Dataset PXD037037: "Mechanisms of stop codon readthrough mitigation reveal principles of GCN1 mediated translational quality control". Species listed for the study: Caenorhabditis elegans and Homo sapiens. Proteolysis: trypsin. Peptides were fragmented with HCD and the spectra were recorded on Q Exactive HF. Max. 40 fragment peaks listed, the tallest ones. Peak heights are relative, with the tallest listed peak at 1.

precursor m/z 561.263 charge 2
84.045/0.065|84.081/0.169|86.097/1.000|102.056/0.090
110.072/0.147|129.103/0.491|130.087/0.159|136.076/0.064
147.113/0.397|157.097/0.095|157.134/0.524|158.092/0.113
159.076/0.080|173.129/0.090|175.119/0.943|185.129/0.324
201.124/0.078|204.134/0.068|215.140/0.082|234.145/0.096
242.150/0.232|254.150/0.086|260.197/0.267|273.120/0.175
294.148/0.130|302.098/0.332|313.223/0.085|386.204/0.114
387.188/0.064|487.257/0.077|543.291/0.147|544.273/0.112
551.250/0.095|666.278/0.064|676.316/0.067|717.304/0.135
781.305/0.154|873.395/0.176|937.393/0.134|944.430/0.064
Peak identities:
- y1+ +K, 147.113
- y2+ +M[Oxidation], 294.148
- y5+ +GAE, 551.250
- y6+ +D, 666.278
- y7+ +D, 781.305
- y9+ +GV, 937.393
- b2+ +LA, 185.129
- b3+ +G, 242.150
- y1-H2O+, 129.103
- y1-NH3+, 130.087
- y7-CH4SO+, 717.304
- y9-CH4SO+, 873.395
- y10-CH4SO+, 944.430
- a2+, 157.134
- int(GV), 157.097
- imm. E-H2O, 84.045
- imm. K-NH3, 84.081
- imm. L/I, 86.097
- imm. E, 102.056
Candidate: LAGVDDGAEM[Oxidation]K
Confidence: 0.99
Modified residues: oxidation on M10 | Formula: C45H76N12O19S | Share of listed intensity explained: 58% | Cleavages seen: 7 of 10 | Measured neutral mass: 1120.511 Da | Residues the ladder does not order: L1-A2, G7-E9